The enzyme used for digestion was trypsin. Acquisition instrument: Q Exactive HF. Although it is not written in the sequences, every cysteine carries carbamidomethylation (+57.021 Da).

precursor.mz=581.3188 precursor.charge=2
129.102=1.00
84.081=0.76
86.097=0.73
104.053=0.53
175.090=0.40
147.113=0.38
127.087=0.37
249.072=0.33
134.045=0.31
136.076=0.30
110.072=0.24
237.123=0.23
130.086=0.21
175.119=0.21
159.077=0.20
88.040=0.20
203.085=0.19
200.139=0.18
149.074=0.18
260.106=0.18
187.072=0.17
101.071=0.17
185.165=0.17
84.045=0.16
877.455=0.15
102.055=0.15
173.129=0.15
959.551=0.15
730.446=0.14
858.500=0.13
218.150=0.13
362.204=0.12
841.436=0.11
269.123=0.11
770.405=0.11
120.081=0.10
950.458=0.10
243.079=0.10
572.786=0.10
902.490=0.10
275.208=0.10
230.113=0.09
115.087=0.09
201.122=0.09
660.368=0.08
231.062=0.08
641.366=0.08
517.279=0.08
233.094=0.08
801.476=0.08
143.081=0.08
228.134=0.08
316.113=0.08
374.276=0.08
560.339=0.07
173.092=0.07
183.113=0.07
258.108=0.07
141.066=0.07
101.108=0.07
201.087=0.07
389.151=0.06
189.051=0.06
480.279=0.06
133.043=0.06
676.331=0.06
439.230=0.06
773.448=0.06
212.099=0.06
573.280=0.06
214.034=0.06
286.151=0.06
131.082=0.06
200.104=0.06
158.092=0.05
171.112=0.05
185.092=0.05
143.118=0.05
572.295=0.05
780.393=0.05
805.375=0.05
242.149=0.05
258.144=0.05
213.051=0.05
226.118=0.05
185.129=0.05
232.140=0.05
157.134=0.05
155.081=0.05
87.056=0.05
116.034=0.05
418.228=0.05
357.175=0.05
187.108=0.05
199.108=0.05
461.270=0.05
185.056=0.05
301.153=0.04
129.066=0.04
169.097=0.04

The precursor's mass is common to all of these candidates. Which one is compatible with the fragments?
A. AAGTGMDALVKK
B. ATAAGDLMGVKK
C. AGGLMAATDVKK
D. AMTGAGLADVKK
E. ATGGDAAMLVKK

D = AMTGAGLADVKK.

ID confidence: confident
Fragment ions: [(147.11, "y(1)"), (275.21, "y(2)"), (374.28, "y(3)"), (560.34, "y(5)"), (730.45, "y(7)"), (801.48, "y(8)"), (858.50, "y(9)"), (959.55, "y(10)"), (480.28, "y(10)^2"), (203.09, "b(2)"), (129.10, "y(1)-H2O"), (130.09, "y(1)-NH3"), (175.09, "a(2)"), (230.11, "int(TGA)"), (242.15, "int(AGL)"), (357.18, "int(GLAD)"), (84.08, "K-NH3 immonium"), (86.10, "L/I immonium"), (88.04, "D immonium"), (101.11, "K immonium"), (104.05, "M immonium")]